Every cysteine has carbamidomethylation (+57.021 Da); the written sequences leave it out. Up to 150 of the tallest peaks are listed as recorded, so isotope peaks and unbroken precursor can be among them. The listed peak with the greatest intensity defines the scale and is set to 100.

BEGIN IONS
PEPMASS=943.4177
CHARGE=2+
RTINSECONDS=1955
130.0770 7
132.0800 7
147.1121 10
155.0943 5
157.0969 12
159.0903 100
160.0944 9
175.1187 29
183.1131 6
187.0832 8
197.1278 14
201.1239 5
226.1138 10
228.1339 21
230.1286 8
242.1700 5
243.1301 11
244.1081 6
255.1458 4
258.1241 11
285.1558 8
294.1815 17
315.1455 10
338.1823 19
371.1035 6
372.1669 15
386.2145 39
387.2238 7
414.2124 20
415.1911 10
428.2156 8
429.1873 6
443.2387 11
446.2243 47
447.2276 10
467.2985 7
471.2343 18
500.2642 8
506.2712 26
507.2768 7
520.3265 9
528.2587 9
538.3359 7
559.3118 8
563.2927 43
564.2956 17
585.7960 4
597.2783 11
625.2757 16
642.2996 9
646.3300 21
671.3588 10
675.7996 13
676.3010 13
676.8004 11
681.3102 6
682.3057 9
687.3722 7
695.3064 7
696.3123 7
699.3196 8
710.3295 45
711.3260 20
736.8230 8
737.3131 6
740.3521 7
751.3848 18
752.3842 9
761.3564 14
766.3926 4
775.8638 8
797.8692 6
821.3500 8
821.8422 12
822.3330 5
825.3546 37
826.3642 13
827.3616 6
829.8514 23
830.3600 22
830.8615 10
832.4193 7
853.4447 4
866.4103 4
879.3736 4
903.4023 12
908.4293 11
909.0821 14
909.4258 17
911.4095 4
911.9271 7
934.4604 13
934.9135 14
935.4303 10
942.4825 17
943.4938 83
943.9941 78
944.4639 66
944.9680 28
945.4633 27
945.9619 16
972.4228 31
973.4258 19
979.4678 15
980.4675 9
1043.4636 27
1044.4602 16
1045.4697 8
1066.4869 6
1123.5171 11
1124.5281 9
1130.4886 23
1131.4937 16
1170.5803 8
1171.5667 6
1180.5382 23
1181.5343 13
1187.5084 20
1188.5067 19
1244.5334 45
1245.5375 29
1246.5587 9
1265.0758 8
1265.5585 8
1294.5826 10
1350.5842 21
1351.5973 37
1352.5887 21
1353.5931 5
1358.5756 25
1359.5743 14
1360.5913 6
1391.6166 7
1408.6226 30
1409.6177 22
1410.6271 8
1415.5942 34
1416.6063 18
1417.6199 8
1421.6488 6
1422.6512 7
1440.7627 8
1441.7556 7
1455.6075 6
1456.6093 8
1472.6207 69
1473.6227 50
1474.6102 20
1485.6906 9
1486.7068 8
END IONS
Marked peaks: 175.1187 y1 +R, 338.1823 y2 +Y, 506.2712 y4 +PA, 563.2927 y5 +G, 710.3295 y6 +M(ox), 825.3546 y7 +D, 972.4228 y8 +F, 1043.4636 y9 +A, 1130.4886 y10 +S, 1187.5084 y11 +G, 1244.5334 y12 +G, 1358.5756 y13 +N, 1415.5942 y14 +G, 1472.6207 y15 +G, 829.8514 y16 2+ +W, 157.0969 b2 +VG, 228.1339 b3 +A, 414.2124 b4 +W, 471.2343 b5 +G, 528.2587 b6 +G, 642.2996 b7 +N, 699.3196 b8 +G, 646.3300 y6-CH4SO, 761.3564 y7-CH4SO, 908.4293 y8-CH4SO, 979.4678 y9-CH4SO, 1066.4869 y10-CH4SO, 1123.5171 y11-CH4SO, 1180.5382 y12-CH4SO, 1294.5826 y13-CH4SO, 1351.5973 y14-CH4SO, 1408.6226 y15-CH4SO, 625.2757 b7-NH3, 681.3102 b8-H2O, 443.2387 a5, 500.2642 a6, 230.1286 internal-AW-CO, 244.1081 internal-WG, 258.1241 internal-AW, 315.1455 internal-GAW, 372.1669 internal-GAWG, 159.0903 imm(W), 160.0944 imm(W) 13C, 507.2768 y4 13C, 564.2956 y5 13C, 826.3642 y7 13C, 827.3616 y7 13C2, 830.3600 y16 2+ 13C, 830.8615 y16 2+ 13C2, 973.4258 y8 13C, 980.4675 y9-CH4SO 13C, 1044.4602 y9 13C, 1045.4697 y9 13C2, 1124.5281 y11-CH4SO 13C, 1131.4937 y10 13C, 1181.5343 y12-CH4SO 13C, 1188.5067 y11 13C, 1245.5375 y12 13C, 1359.5743 y13 13C, 1409.6177 y15-CH4SO 13C, 1410.6271 y15-CH4SO 13C2, 1416.6063 y14 13C, 1417.6199 y14 13C2, 1473.6227 y15 13C
Top candidate: VGAWGGNGGSAFDM(ox)GPAYR
Conf.: 99%
PTMs: oxidation on M14; Formula: C82H116N24O26S; Calculated monoisotopic mass: 1884.8213 Da; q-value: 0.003; Residues the ladder does not order: V1-G2, P16-A17

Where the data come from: Species sampled: Musa AAB Group. Recorded for this sample: material: fruit pulp; extract: phenol extraction, ammonium acetate precipitation, tryptic digest. Cleaved with trypsin. Run on Q Exactive.